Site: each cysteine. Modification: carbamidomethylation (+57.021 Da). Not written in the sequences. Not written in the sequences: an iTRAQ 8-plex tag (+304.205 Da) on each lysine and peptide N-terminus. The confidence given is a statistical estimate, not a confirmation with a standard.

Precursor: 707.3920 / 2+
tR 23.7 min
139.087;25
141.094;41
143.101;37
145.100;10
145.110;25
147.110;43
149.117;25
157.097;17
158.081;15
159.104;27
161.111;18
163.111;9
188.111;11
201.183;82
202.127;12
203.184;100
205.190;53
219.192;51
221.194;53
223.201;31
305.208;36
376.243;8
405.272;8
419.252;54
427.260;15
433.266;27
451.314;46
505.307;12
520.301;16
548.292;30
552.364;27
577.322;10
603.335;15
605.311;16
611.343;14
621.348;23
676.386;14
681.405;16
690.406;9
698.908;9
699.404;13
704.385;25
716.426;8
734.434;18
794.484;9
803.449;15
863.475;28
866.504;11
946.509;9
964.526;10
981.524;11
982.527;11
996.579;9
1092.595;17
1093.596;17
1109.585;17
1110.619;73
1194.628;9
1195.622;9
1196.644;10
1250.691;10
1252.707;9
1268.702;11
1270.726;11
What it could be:
1) QDGVVCK | 0.90
Modifications: only the fixed ones | Theoretical neutral mass: 1412.7907 Da | Error: -15.0 ppm | Explained intensity: 20% | Measured neutral mass: 1412.769 Da
Peak labels: y1 (451.314), intact tag (305.208), b2 (548.292), b1 (433.266), b4 (704.385), b3 (605.311), a2 (520.301), b5 (803.449), a4 (676.386), y2 (611.343), y6+i (982.527), y6 (981.524), y5 (866.504), a3 (577.322), a1 (405.272)

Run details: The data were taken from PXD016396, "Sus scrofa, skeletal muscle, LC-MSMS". This sample is of Sus scrofa domesticus origin. Muscle lysed in SDS/urea buffer with PMSF, reduced with TCEP, alkylated with iodoacetamide, trypsin digested, iTRAQ 8-plex labelled, pooled and fractionated; nano-LC-MS/MS on an Orbitrap instrument. Sample conditions: run type: fraction series; strain: Duroc x Landrace x Large White crossbred; material: longissimus dorsi skeletal muscle; multiplexed diets: control (1.31% lysine), lysine deficiency (0.83% lysine), lysine rescue, pooled reference; fraction: 8. The sample was digested using trypsin. Tandem mass spectra were obtained on Orbitrap Fusion by means of HCD fragmentation.